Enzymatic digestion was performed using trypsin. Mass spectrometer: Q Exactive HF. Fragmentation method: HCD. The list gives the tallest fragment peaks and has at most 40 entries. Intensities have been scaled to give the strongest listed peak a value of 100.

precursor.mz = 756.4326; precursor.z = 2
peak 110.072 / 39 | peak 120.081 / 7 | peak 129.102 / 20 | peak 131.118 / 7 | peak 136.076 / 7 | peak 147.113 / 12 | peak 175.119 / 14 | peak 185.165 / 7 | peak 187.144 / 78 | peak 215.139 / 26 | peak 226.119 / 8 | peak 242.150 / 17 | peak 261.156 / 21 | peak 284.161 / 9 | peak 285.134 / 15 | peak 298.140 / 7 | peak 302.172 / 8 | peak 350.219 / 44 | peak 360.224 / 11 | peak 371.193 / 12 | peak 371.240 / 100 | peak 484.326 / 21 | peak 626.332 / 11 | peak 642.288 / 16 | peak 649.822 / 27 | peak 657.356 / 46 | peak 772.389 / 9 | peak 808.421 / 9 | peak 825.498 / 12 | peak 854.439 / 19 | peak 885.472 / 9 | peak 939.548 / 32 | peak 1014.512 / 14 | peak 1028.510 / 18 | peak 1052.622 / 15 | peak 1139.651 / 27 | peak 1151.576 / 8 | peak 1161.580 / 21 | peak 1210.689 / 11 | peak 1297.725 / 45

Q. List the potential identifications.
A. TISASLNNNIIPVR [high]

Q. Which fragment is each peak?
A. 371.240 y3; 187.144 a2; 1297.725 y12; 1139.651 y10; 215.139 b2; 484.326 y4; 1052.622 y9; 175.119 y1; 825.498 y7; 1210.689 y11; 284.161 b3-H2O; 302.172 b3

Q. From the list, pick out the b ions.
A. b2 and b3.

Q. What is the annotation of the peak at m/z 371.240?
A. m/z 371.240 represents y3, namely the last 3 residues (PVR), charge 1+.

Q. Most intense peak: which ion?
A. The signal at m/z 371.240 is annotated y3: the last 3 residues (PVR), charge 1+.